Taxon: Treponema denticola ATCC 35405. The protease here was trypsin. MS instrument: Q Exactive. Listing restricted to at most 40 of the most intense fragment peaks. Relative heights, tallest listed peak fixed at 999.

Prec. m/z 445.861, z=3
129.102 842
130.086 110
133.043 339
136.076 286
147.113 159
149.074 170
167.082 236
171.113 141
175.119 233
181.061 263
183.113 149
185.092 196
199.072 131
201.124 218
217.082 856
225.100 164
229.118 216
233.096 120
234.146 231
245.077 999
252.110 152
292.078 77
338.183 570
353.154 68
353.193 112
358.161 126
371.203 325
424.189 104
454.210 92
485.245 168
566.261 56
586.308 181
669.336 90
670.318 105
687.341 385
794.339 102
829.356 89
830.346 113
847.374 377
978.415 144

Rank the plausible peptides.
IDEMC[Carbamidomethyl]TTNHSK (99%)

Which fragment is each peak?
129.10 y1-H2O | 130.09 y1-NH3 | 133.04 C(cam) immonium | 147.11 y1 | 201.12 a2 | 229.12 b2 | 234.15 y2 | 353.15 internal TNH | 353.19 y3-H2O | 358.16 b3 | 371.20 y3 | 424.19 y7²⁺ | 485.25 y4 | 669.34 y6-H2O | 670.32 y6-NH3 | 687.34 y6 | 829.36 y7-H2O | 830.35 y7-NH3 | 847.37 y7 | 978.42 y8

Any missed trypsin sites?
None present.